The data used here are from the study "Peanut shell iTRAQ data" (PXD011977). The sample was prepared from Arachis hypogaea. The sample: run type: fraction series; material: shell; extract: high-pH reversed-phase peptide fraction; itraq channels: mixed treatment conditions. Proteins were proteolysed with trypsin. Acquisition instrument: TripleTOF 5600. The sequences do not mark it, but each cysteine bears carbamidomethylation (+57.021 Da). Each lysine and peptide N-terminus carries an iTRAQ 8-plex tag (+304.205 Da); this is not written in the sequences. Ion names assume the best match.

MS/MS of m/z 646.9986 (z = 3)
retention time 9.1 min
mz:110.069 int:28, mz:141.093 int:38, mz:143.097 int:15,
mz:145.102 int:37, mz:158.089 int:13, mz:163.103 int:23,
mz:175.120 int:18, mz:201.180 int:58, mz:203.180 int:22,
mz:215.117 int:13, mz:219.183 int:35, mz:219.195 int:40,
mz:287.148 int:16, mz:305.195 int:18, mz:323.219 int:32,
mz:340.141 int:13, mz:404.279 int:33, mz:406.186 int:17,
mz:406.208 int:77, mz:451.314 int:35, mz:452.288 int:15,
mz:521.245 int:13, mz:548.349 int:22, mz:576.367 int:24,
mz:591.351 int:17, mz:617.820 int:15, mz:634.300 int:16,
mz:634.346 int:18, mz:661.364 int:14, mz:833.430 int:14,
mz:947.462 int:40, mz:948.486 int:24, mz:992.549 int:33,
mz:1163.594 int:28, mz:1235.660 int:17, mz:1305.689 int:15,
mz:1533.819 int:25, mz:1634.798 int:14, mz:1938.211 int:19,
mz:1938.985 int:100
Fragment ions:
m/z 406.208: y(4)+
m/z 947.462: y(11)+
m/z 992.549: b(6)+
m/z 1163.594: b(9)+
m/z 1533.819: b(13)+
m/z 175.120: y(1)+
m/z 591.351: b(2)-NH3+
m/z 1305.689: b(11)+
m/z 452.288: b(1)+
m/z 617.820: b(10)++
m/z 158.089: y(1)-NH3+
Putative IDs:
1. FRPATDGGGAALDGSSR (probable, 90%)
Modified residues: only the fixed ones
Molecular formula: C74[13C]7H131N26[15N]O28
Mass error: -6.3 ppm
Cleavages seen: 7 of 16
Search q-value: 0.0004
Residues the ladder does not order: R2-D6, L12-D13, G14-S16